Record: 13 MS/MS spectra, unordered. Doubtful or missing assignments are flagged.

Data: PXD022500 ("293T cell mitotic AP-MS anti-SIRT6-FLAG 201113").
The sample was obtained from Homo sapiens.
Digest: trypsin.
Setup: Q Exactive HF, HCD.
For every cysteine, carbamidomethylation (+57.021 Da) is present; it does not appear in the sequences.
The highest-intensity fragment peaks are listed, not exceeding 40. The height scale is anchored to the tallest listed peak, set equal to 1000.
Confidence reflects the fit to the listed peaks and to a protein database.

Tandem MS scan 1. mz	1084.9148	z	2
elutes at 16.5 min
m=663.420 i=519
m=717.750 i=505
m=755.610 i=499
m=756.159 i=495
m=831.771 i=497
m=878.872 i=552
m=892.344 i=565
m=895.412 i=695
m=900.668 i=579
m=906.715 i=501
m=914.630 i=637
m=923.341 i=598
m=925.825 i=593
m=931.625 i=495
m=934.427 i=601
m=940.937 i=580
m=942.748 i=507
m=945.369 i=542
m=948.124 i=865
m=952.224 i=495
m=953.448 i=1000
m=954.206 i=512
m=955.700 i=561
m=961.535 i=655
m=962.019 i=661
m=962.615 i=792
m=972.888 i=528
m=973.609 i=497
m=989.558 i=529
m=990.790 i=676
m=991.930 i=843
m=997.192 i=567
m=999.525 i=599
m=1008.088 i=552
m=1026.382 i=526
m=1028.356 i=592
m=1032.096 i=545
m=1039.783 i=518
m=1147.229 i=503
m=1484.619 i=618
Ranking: none found

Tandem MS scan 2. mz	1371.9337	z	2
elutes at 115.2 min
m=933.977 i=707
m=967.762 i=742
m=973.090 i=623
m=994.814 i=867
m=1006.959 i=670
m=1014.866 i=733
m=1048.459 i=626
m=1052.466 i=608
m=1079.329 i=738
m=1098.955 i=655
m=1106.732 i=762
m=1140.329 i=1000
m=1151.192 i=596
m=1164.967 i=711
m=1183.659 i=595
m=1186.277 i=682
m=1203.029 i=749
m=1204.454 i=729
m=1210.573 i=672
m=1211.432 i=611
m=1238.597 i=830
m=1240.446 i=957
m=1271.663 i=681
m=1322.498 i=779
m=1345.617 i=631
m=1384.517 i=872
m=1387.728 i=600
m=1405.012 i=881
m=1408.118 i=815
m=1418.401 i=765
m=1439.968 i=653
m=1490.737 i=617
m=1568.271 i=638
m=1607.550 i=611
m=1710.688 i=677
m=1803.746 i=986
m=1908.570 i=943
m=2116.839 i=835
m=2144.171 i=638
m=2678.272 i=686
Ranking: unassigned

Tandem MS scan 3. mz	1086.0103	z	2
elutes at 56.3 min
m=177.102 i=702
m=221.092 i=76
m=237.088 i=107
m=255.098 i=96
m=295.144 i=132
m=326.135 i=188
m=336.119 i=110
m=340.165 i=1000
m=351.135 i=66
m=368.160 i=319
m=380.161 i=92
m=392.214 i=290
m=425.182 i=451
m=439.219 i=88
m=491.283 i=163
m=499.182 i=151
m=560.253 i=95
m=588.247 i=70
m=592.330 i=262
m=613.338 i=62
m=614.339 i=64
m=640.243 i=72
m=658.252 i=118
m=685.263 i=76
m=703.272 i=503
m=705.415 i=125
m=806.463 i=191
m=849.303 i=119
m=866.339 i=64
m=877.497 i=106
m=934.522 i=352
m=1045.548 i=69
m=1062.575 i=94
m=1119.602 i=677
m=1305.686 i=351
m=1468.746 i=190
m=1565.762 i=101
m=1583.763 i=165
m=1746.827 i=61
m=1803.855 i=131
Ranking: unassigned

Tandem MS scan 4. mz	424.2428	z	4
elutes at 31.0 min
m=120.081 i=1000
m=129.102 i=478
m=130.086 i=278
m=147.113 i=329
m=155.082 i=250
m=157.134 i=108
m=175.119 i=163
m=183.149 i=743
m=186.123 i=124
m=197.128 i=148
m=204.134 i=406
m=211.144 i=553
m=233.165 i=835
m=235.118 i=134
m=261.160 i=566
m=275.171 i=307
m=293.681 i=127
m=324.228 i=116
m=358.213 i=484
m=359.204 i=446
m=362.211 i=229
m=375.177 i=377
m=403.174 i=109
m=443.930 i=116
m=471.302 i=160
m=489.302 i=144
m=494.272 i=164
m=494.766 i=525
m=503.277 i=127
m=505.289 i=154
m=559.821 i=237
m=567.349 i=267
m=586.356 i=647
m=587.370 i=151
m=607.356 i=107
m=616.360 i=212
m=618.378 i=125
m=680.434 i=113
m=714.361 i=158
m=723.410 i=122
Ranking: none found

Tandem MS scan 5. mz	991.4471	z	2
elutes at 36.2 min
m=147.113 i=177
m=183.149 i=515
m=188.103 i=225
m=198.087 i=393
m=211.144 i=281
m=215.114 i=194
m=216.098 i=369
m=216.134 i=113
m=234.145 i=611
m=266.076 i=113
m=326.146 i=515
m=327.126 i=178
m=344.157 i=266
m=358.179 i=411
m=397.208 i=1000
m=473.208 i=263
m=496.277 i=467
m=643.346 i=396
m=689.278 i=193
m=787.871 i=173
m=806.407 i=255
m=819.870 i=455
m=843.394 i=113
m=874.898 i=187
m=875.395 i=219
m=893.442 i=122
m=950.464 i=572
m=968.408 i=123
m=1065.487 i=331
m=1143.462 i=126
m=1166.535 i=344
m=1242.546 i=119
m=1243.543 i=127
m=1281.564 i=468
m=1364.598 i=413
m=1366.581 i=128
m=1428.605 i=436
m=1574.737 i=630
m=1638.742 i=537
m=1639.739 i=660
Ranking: not identified

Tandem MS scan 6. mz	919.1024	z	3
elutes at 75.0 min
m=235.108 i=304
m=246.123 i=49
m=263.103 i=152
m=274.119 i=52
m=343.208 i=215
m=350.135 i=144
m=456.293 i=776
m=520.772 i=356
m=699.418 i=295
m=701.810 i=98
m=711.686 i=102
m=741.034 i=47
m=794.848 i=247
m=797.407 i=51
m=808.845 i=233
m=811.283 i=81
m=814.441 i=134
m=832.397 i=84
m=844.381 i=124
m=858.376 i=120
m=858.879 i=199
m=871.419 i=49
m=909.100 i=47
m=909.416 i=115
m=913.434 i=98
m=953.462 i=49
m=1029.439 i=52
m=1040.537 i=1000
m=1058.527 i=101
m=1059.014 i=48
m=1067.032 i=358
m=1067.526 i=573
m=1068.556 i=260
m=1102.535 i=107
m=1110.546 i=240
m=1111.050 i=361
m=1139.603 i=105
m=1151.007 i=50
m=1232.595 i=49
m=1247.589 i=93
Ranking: not identified

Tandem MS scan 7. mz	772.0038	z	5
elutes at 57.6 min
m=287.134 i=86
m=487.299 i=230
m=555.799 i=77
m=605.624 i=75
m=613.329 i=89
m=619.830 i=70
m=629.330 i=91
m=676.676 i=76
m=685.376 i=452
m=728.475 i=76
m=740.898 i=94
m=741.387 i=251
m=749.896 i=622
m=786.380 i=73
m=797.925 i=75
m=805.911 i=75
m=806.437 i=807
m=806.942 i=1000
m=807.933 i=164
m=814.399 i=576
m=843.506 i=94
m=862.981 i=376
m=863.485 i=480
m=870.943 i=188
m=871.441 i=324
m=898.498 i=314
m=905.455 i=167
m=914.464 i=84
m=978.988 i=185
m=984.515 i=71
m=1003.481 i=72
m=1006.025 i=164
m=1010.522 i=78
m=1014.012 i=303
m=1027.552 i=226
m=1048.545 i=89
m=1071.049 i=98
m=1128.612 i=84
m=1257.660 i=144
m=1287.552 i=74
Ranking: no confident match

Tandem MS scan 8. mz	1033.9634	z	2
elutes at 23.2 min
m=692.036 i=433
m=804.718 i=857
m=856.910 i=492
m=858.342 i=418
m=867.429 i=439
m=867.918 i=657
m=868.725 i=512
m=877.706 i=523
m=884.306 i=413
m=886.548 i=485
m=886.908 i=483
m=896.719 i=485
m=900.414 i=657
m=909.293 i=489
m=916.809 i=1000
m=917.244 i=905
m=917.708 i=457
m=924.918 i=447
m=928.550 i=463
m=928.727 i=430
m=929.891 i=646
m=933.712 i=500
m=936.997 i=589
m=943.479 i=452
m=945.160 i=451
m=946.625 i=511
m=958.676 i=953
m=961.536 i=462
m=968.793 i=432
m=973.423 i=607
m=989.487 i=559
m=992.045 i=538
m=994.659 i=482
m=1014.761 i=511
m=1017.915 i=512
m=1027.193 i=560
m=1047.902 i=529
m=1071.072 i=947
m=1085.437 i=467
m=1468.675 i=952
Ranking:
#1 SFNYSPNSSTSEVSSTSASK (weak, 55%)
#2 other (weak, 45%)
Annotation:
ion	m/z
b10	1085.44
y15	1468.68

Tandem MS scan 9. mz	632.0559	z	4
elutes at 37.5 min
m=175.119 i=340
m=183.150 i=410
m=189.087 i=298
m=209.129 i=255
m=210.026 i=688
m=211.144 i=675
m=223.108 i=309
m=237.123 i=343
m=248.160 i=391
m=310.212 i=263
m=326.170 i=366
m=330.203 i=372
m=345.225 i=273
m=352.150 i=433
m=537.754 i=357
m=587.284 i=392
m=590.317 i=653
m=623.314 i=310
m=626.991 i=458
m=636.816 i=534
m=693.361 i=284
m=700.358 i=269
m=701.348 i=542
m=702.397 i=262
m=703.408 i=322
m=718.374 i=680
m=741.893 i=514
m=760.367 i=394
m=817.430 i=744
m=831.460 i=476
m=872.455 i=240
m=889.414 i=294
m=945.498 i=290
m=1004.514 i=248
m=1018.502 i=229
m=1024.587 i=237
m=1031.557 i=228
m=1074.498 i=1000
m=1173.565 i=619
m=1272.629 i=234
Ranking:
#1 TSYEEFTHKDGVWNLQNEVTK (strong, 90%)
Annotation:
ion	m/z
b2	189.09
y2	248.16
y3-17	330.20
b3	352.15
y5	590.32
y6-18	700.36
y6-17	701.35
y6	718.37
y7	831.46
y8	945.50

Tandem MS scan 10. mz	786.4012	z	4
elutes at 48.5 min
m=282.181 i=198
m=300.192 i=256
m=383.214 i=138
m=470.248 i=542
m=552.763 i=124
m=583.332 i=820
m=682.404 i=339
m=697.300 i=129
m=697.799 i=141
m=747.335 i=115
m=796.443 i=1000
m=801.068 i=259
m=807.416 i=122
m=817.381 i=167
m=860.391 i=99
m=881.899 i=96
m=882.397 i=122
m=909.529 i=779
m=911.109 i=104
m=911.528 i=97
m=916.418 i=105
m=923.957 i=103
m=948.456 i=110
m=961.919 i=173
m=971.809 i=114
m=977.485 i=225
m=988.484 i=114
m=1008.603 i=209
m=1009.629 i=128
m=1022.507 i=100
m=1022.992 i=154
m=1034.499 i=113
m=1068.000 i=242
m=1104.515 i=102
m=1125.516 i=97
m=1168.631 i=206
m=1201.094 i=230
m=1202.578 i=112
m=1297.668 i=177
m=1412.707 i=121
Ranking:
#1 VLSLVDDPRNHIENQDECVLNVISHAR (very strong, 99%)
Annotation:
ion	m/z
b3-18	282.18
b3	300.19
y3	383.21
y4	470.25
y5	583.33
y6	682.40
y7	796.44
y20(3+)	801.07
y8	909.53
y24(3+)	948.46
y25(3+)	977.49
y9	1008.60
b18(2+)	1068.00
y10	1168.63
y20(2+)	1201.09
y11	1297.67
y12	1412.71

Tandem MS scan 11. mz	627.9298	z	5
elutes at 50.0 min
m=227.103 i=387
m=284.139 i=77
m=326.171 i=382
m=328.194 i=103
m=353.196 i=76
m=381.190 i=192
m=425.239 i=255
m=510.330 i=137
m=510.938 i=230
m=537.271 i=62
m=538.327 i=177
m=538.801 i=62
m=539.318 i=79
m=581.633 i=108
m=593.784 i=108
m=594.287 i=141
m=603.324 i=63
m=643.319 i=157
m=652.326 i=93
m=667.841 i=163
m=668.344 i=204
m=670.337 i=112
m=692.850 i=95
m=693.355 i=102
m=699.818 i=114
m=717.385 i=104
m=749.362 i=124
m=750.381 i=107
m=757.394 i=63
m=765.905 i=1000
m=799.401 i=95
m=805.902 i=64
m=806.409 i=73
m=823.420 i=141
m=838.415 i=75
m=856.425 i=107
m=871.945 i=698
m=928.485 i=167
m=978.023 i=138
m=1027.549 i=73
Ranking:
#1 TSLSSPPWPEVVLPDPVEETRHHAEVVK (strong, 90%)
Annotation:
ion	m/z
internal PE	227.10
internal PW	284.14
internal PEV	326.17
internal PPW	381.19
internal PEVV	425.24
y13(3+)	510.94
internal PEVVL	538.33
y9(2+)	538.80
y15(3+)	581.63
y10(2+)	603.32
b7-18	652.33
y11(2+)	667.84
y11(2+) iso1	668.34
b7	670.34
y12(2+)	717.39
y13-17(2+)	757.39
y13(2+)	765.91
y14(2+)	823.42
b8-18	838.42
b8	856.43
y15(2+)	871.95
y16(2+)	928.49
y17(2+)	978.02
y18(2+)	1027.55

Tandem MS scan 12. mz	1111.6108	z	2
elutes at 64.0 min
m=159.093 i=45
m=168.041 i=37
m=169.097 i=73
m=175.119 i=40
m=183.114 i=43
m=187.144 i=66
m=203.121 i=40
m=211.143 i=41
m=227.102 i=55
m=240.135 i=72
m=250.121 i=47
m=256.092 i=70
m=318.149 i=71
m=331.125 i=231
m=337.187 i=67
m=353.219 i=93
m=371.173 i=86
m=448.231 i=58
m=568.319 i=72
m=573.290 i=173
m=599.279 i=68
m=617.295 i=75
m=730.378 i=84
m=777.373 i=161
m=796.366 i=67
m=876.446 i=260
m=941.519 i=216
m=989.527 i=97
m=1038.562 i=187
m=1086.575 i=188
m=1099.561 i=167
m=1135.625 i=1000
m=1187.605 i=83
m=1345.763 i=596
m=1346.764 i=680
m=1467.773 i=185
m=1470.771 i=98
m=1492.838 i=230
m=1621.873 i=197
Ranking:
#1 LGLSMVEFPLPPHLTCAVIK (strong, 90%)
Annotation:
ion	m/z
internal PL	211.14
internal SMV	318.15
b4-18	353.22
y10(2+)	568.32
b7	730.38
y8	941.52
y10	1135.63
y12	1345.76
y12 iso1	1346.76
y13	1492.84
y14	1621.87

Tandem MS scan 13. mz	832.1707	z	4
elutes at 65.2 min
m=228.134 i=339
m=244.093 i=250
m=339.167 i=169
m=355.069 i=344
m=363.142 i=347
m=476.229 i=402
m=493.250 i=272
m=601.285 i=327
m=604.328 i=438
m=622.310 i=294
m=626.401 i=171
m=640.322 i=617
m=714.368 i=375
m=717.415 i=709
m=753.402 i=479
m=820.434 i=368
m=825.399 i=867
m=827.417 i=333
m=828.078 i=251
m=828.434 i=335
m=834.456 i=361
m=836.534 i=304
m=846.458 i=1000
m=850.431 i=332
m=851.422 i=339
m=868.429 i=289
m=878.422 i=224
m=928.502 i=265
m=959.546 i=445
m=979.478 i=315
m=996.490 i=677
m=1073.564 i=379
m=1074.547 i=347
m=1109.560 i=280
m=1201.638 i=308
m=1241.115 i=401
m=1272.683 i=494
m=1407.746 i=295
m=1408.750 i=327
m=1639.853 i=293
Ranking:
#1 (-17.03)-QHNIFLDQM(+15.99)TIDEDKLIAQNLELNETIK (strong, 90%)
Annotation:
ion	m/z
b3	363.14
b4	476.23
y5	604.33
y6	717.42
b21(3+)	827.42
y7-18	828.43
y7	846.46
y8	959.55
b8	979.48
y9	1073.56
y10	1201.64
y11	1272.68